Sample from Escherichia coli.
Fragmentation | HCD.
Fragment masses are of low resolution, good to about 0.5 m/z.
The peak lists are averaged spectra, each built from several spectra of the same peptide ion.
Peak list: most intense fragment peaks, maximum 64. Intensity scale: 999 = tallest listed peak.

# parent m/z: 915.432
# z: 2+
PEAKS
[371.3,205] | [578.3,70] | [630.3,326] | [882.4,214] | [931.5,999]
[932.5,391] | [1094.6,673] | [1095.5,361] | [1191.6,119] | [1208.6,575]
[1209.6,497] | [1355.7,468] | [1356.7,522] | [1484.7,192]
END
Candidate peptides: {"LMTEFNYN(deam)SVMQVPR": "99%"}
Cleavages seen: 7 of 14 | From protein: Large ribosomal subunit protein uL5 (rplE, P62399)
Matched peaks: 931.5 [y8], 1094.6 [y9], 1208.6 [y10], 1209.6 [y10 iso1], 1355.7 [y11], 932.5 [y8 iso1], 1095.5 [y9 iso1], 630.3 [y5], 882.4 [b7-NH3], 371.3 [y3], 1484.7 [y12], 1191.6 [y10-NH3]